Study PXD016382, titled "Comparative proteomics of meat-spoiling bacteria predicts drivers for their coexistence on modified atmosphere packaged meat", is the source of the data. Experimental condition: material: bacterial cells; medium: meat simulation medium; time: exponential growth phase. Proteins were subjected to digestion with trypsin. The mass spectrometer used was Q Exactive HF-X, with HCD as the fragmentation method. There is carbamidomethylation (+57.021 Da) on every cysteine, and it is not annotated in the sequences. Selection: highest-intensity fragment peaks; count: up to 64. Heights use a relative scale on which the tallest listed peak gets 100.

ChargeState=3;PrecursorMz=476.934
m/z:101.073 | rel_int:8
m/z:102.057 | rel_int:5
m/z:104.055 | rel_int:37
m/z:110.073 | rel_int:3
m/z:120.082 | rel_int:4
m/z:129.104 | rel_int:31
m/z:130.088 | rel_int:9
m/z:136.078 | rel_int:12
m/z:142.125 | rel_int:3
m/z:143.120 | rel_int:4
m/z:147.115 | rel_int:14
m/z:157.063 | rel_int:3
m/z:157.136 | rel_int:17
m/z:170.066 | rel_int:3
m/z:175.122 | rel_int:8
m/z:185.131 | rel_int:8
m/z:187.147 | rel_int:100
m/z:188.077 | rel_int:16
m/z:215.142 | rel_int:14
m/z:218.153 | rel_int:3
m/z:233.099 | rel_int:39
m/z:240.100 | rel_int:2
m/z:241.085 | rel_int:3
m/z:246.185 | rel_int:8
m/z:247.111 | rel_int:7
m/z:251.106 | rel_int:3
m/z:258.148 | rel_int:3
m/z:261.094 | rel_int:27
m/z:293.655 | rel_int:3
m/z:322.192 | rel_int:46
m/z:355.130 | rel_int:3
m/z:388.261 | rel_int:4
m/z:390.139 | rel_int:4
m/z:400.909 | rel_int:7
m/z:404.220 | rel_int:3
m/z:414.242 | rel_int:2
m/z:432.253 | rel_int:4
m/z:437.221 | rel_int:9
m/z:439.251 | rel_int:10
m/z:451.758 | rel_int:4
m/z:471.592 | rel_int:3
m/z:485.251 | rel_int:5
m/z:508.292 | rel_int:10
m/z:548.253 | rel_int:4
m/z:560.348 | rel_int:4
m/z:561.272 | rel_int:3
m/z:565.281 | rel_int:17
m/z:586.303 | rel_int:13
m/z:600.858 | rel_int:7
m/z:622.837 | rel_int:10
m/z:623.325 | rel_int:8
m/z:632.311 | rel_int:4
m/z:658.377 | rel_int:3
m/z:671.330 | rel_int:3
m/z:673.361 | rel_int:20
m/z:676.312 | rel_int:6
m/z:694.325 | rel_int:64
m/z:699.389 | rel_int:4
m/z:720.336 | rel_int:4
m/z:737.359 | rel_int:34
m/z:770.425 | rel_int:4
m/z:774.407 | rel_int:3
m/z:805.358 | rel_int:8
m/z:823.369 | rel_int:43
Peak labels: 147.115: y1, 218.153: y2, 404.220: y4, 774.407: y8, 451.758: y9²⁺, 622.837: y13²⁺, 185.131: b2, 129.104: y1-H2O, 130.088: y1-NH3, 157.136: a2, 102.057: imm. E
Leading candidate: ALAAAEKEAAVGEAK
Estimated confidence: probable, 90%
Alternative assignments: n/a
Modifications: none
Explained intensity: 14%
Cleavages seen: 6 of 14
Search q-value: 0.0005
Source protein: Cell division protein FtsK (CKN69_12520, A0A7Z8G4E7)
Taxon: Carnobacterium divergens
Observed mass: 1427.780 Da
Residues whose order the peaks leave open: A1-L2, A3-E6, E8-V11, G12-E13
Likely co-fragmented peptide: MEEQDFR (2+), giving 175.122: y1, 261.094: b2, 322.192: y2, 390.139: b3, 437.221: y3, 565.281: y4, 694.325: y5, 823.369: y6